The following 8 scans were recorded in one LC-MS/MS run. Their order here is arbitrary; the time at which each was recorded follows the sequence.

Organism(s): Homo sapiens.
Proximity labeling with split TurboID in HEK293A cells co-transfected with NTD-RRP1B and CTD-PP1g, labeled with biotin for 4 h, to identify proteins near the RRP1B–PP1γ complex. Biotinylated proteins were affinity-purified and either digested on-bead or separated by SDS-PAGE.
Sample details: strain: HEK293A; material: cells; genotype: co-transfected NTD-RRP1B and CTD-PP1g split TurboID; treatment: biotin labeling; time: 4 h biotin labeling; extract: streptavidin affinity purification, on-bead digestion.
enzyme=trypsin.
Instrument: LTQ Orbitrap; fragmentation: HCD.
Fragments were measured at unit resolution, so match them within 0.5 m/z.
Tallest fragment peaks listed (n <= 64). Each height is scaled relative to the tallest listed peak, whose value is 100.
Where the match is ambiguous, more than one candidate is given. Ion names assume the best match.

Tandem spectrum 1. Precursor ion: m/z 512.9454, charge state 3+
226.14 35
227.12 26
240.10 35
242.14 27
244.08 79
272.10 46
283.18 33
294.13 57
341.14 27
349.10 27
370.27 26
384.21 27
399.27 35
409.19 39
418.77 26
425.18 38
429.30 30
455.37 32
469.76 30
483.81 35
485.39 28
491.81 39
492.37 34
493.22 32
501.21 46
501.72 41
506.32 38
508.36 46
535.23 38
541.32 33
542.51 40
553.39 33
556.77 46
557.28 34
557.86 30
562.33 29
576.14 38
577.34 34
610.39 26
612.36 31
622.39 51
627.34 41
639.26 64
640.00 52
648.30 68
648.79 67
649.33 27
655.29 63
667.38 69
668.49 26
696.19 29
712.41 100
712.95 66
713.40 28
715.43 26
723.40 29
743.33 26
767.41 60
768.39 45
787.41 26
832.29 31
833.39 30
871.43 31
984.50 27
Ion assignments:
294.13 y2 +FK
425.18 y3 +M
553.39 y4 +K
648.30 y10(2+)
712.41 y11(2+) +K
242.14 b2 +LK
655.29 b5 +ERQ
984.50 b8 +EAE
556.77 b9(2+) +K
622.39 b10(2+) +M
696.19 b11(2+) +F
535.23 y4-H2O
Rank 1: LKERQEAEKMFK (confidence 0.99)
tR = 15.7 min

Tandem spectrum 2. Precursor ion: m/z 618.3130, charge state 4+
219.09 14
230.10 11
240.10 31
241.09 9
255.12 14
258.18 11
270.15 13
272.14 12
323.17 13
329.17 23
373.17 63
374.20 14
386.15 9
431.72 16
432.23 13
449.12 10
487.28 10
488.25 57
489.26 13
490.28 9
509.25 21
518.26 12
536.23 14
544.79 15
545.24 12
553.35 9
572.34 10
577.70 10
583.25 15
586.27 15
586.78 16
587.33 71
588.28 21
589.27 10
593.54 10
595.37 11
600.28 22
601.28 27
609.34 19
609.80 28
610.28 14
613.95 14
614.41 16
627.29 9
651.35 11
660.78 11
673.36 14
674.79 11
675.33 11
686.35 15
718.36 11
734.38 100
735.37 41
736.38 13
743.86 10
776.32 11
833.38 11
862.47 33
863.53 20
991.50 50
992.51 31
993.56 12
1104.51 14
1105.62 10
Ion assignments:
272.14 y2 +PR
373.17 y3 +T
488.25 y4 +D
587.33 y5 +V
734.38 y6 +F
862.47 y7 +K
431.72 y7(2+)
991.50 y8 +E
1104.51 y9 +I
609.80 y10(2+) +L
718.36 y12(2+) +AM[Oxidation]
833.38 y14(2+) +DD
329.17 b3 +EAK
627.29 b11(2+)
255.12 y2-NH3
673.36 b6-H2O
544.79 b10-H2O(2+)
613.95 precursor-H2O(4+)
374.20 y3 iso1
489.26 y4 iso1
588.28 y5 iso1
735.37 y6 iso1
863.53 y7 iso1
992.51 y8 iso1
1105.62 y9 iso1
Rank 1: EAKKSFNDDAM[Oxidation]LIEKFVDTPR (confidence 0.98)
tR = 31.5 min

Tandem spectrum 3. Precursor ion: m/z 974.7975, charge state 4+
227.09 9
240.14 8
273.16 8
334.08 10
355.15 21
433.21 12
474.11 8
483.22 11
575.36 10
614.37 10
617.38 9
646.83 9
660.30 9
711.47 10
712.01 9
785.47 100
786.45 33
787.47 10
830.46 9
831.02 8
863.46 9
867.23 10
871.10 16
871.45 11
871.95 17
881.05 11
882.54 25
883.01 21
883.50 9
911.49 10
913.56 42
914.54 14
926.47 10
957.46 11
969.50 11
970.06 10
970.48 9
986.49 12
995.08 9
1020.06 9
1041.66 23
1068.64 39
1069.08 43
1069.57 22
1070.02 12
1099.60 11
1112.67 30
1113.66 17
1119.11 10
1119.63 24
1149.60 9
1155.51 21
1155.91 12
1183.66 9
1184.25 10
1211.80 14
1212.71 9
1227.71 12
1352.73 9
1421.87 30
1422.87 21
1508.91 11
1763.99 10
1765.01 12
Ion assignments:
575.36 y5
785.47 y7 +PL
913.56 y8 +K
1041.66 y9 +K
1112.67 y10 +A
1211.80 y11 +V
1421.87 y13 +PL
711.47 y13(2+)
1508.91 y14 +S
1763.99 y17 +PAS
882.54 y17(2+)
926.47 y18(2+) +S
969.50 y19(2+) +S
646.83 y19(3+)
1020.06 y20(2+) +T
1069.08 y21(2+) +P
1119.11 y22(2+) +T
1183.66 y23(2+) +K
1155.51 y33(3+)
433.21 b4
660.30 b12(2+)
830.46 b15(2+) +VLK
881.05 b16(2+) +T
355.15 y3-H2O
786.45 y7 iso1
914.54 y8 iso1
1113.66 y10 iso1
1212.71 y11 iso1
1422.87 y13 iso1
1765.01 y17 iso1
Rank 1: VAFDPEQKPLHGVLKTPTSSPASSPLVAKKPLTTTPR (confidence 0.99)
tR = 25.5 min

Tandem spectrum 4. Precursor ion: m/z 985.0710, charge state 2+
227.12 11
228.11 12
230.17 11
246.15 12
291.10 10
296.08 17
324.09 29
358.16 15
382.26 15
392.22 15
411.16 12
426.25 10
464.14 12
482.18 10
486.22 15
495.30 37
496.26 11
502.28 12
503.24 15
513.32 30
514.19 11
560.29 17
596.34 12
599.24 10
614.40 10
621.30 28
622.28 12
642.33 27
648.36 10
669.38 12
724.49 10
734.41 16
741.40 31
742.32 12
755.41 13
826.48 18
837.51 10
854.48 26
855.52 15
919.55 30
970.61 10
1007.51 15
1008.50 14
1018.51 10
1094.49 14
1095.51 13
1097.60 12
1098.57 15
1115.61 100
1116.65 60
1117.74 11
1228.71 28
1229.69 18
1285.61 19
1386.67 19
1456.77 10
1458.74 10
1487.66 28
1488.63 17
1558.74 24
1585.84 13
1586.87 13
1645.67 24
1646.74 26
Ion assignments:
291.10 y3 +SGK
392.22 y4 +T
621.30 y6 +TQ
734.41 y7 +L
919.55 y9 +GK
1018.51 y10 +V
1115.61 y11 +P
1228.71 y12 +L
1456.77 y14 +EV
1585.84 y15 +E
513.32 b5
642.33 b6 +E
741.40 b7 +V
854.48 b8 +L
502.28 y5-H2O
503.24 y5-NH3
1097.60 y11-H2O
1098.57 y11-NH3
495.30 b5-H2O
724.49 b7-NH3
837.51 b8-NH3
228.11 a3
614.40 a6
826.48 a8
514.19 b5 iso1
622.28 y6 iso1
742.32 b7 iso1
855.52 b8 iso1
1116.65 y11 iso1
1229.69 y12 iso1
1586.87 y15 iso1
Rank 1: VGVKEEVLPVGKLTQTSGK (confidence 0.99)
tR = 22.8 min

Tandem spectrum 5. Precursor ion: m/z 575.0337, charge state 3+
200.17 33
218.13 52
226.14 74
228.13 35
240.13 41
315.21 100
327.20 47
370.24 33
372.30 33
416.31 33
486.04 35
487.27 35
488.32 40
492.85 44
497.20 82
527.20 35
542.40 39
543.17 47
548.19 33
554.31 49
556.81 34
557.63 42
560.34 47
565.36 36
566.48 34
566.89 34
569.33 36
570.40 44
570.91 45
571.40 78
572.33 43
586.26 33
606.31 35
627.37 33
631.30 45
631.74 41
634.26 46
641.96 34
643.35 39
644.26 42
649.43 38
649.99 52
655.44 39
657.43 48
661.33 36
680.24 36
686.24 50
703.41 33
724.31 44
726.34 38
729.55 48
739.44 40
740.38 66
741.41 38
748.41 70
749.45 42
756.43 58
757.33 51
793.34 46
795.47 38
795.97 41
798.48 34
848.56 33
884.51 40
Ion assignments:
218.13 y2 +AK
315.21 y3 +P
416.31 y4 +T
487.27 y5 +A
586.26 y6 +V
657.43 y7 +A
756.43 y8 +V
884.51 y9 +K
557.63 y11(2+) +TK
649.43 y13(2+) +SP
748.41 y15(2+) +VV
798.48 y16(2+) +V
228.13 b2 +KV
327.20 b3 +V
200.17 a2 or y2-H2O
Rank 1: KVVVSPTKKVAVATPAK (confidence 0.99)
tR = 14.7 min

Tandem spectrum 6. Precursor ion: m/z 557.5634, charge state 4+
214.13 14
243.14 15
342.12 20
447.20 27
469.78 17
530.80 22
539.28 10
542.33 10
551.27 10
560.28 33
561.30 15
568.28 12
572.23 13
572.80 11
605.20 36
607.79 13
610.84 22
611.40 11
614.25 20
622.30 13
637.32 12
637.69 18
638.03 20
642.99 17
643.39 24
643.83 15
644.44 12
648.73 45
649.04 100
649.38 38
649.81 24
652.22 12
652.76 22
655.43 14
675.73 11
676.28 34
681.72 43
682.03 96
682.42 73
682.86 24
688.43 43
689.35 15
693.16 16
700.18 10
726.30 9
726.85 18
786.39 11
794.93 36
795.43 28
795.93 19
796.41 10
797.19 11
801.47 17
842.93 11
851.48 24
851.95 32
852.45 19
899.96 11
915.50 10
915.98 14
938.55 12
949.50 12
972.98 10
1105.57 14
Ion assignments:
447.20 y5
560.28 y6 +L
688.43 y7 +K
801.47 y8 +I
938.55 y9 +H
469.78 y9(2+)
726.85 y13(2+)
794.93 y14(2+) +H
851.95 y15(2+) +L
915.98 y16(2+) +Q
610.84 y16(3+)
972.98 y17(2+) +N
649.04 y17(3+)
682.03 y18(3+) +V
542.33 y6-H2O
622.30 b6-NH3
561.30 y6 iso1
689.35 y7 iso1
Rank 1: ALVNQLHERVEHIKLGGGEK (confidence 0.99)
tR = 24.2 min

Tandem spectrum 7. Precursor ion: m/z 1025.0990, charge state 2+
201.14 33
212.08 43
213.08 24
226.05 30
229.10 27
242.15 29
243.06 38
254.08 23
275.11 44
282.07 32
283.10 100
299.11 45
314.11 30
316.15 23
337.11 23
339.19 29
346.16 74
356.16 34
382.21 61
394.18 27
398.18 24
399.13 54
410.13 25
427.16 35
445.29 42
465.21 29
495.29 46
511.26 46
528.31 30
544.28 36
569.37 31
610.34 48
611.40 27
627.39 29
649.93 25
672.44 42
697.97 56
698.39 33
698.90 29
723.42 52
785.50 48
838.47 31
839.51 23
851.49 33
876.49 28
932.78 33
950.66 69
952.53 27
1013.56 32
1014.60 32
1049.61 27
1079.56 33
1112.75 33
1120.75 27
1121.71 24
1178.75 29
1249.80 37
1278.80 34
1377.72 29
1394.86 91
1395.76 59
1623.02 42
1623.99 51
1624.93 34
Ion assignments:
275.11 y3 +GAK
346.16 y4 +A
445.29 y5 +V
544.28 y6 +V
672.44 y7 +K
785.50 y8 +I
1013.56 y10 +ID
1112.75 y11 +V
1394.86 y14 +PGK
697.97 y14(2+)
1623.02 y16 +PM
876.49 y18(2+) +GA
932.78 y19(2+) +I
299.11 b3 +GQI
356.16 b4 +G
427.16 b5 +A
1377.72 b14
952.53 b20(2+)
282.07 b3-NH3
339.19 b4-NH3
410.13 b5-NH3
627.39 a7
1395.76 y14 iso1
1623.99 y16 iso1
Rank 1: GQIGAPMPGKVIDIKVVAGAK (confidence 0.99)
tR = 27.6 min

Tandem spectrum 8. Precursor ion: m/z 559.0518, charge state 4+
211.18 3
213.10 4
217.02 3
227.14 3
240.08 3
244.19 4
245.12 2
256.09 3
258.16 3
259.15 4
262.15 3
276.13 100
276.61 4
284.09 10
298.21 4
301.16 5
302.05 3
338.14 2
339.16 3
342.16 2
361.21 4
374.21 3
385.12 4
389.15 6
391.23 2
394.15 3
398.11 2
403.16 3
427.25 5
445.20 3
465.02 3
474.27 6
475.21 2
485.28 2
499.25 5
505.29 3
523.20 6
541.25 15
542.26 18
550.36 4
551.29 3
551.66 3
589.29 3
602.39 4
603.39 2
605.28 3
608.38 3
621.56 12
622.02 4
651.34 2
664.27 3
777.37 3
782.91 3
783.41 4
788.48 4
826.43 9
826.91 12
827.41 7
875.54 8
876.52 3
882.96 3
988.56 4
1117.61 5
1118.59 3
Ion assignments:
262.15 y2 +SR
361.21 y3 +V
474.27 y4 +L
602.39 y5 +K
788.48 y7 +SV
875.54 y8 +S
1117.61 y10 +EI
782.91 y14(2+)
826.91 y15(2+) +S
882.96 y16(2+) +I
621.56 y17(3+) +P
240.08 b3-NH3
475.21 y4 iso1
876.52 y8 iso1
1118.59 y10 iso1
Rank 1: NAADPISGDFKEISSVKLVSR (confidence 0.99)
tR = 30.5 min